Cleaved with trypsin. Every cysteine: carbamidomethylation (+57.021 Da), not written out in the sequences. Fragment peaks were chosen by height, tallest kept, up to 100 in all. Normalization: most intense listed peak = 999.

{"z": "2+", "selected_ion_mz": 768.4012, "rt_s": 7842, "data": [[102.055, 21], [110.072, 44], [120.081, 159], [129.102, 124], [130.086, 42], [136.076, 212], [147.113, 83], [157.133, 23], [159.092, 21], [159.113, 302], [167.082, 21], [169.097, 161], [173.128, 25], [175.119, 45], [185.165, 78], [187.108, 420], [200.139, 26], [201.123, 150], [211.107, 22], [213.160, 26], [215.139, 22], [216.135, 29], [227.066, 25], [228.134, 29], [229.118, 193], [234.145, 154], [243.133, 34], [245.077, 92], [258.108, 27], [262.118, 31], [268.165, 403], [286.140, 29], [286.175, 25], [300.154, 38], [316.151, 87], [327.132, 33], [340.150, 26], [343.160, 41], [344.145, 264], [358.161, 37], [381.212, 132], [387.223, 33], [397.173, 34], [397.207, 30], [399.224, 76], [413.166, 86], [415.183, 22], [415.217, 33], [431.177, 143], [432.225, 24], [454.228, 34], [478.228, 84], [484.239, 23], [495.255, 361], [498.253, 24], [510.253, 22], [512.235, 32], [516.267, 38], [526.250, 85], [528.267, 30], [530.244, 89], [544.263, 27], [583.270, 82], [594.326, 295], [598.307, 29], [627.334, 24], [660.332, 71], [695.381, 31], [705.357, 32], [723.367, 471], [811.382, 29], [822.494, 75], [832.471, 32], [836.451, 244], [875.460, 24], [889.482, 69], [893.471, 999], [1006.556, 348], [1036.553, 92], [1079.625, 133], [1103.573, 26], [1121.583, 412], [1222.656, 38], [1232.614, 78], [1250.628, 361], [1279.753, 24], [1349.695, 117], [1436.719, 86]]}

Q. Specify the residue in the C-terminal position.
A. Lysine (K).

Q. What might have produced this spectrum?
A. VSVEDLGIEVNFSK
Reliability: 0.99

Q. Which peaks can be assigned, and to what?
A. imm. E at 102.06, imm. F at 120.08, y1-18 at 129.10, y1-17 at 130.09, y1 at 147.11, a2 at 159.11, b2-18 at 169.10, b2 at 187.11, int(VE-28) at 201.12, int(VE-18) at 211.11, int(IE-28) at 215.14, y2-18 at 216.14, int(ED-18) at 227.07, int(VE) at 229.12, y2 at 234.15, int(IE) at 243.13, int(ED) at 245.08, int(NF) at 262.12, b3-18 at 268.17, int(DLG) at 286.14, b3 at 286.18, int(GIE) at 300.15, int(SVE) at 316.15, int(EDL-18) at 340.15, int(EVN) at 343.16, int(VED) at 344.15, int(EDL) at 358.16, y3 at 381.21, a4 at 387.22, b4-18 at 397.21, int(DLGI) at 399.22, int(EDLG) at 415.18, b4 at 415.22, int(SVED) at 431.18, y4-17 at 478.23, y4 at 495.26, b5-18 at 512.24, b5 at 530.24, y5 at 594.33, y6-18 at 705.36, y6 at 723.37, y7 at 836.45, y8-18 at 875.46, y8 at 893.47, y9 at 1006.56, y10-18 at 1103.57, y10 at 1121.58, y11-18 at 1232.61, y11 at 1250.63, y12 at 1349.70, y13 at 1436.72

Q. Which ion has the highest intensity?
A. That's y8 at m/z 893.471, in other words the last 8 residues (GIEVNFSK), charge 1+.

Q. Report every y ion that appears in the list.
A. y1, y2, y3, y4, y5, y6, y7, y8, y9, y10, y11, y12 and y13.

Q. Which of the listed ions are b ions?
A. b2, b3, b4 and b5.

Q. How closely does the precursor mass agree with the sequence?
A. We calculate m/z 768.4012, so the error is 0.0 ppm.